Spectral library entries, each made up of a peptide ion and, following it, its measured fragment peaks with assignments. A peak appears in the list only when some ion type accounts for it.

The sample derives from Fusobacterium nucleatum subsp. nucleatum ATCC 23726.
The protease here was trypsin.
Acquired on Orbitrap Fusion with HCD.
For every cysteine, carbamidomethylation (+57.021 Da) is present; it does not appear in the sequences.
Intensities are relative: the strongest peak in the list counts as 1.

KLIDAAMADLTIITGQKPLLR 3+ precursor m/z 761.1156
175.1191|0.185 y1+
258.1085|0.120 int(DAA)
389.1492|0.156 int(DAAM)
456.7867|0.179 y8++
498.3406|0.380 y4+
612.3732|0.141 b6+
626.4370|0.176 y5+
811.5161|0.530 y7+
912.5634|1.000 y8+
929.4726|0.326 b9+
1025.6473|0.736 y9+
1042.5585|0.108 b10+
1125.5978|0.201 b11-H2O+
1138.7314|0.255 y10+
1143.6073|0.144 b11+
1239.7788|0.263 y11+
P(correct): 0.99

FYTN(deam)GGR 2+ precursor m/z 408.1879
112.0871|0.048 immonium R-NH3
120.0809|1.000 immonium F
136.0759|0.888 immonium Y
158.0927|0.145 y1-NH3+
175.1192|0.250 y1+
215.1143|0.051 y2-NH3+
232.1411|0.018 y2+
237.1238|0.061 int(YT-CO)
265.1190|0.022 int(YT)
272.1360|0.068 y3-NH3+
283.1447|0.292 a2+
289.1624|0.564 y3+
386.1788|0.028 y4-H2O+
387.1630|0.079 y4-NH3+
404.1895|0.223 y4+
487.2267|0.025 y5-H2O+
488.2109|0.044 y5-NH3+
505.2373|0.369 y5+
650.2897|0.026 y6-H2O+
668.3006|0.057 y6+
P(correct): 0.99

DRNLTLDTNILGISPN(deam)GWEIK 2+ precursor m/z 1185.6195
159.0919|0.223 immonium W
200.1396|0.165 int(NL-CO)
201.1237|0.203 int(IS)
213.0870|0.161 int(PN(deam))
215.1394|0.194 int(LT)
216.0978|0.168 int(TN)
228.1345|0.219 int(NL)
243.1345|0.149 int(EI)
244.1084|0.191 int(GW)
260.1972|0.442 y2+
316.1301|0.156 int(WE)
329.1832|0.151 int(NLT)
371.2307|0.202 y3-H2O+
373.1514|0.279 int(GWE)
575.3185|0.174 y4+
585.2317|0.434 int(PN(deam)GWE)
632.3415|0.798 y5+
698.3171|0.154 int(PN(deam)GWEI)
713.3964|0.148 b6+
747.3688|0.456 y6+
826.4111|0.233 y7-H2O+
828.4232|1.000 b7+
844.4223|0.793 y7+
931.4546|0.422 y8+
1043.5112|0.320 b9+
1101.5565|0.201 y10+
1128.6000|0.303 a10+
1156.5983|0.259 b10+
1241.6846|0.201 a11+
1269.6802|0.311 b11+
1326.7012|0.305 b12+
1411.7909|0.560 a13+
1439.7869|0.480 b13+
1498.8195|0.306 a14+
1508.8120|0.179 b14-H2O+
1526.8199|0.483 b14+
1738.8988|0.315 b16+
P(correct): 0.99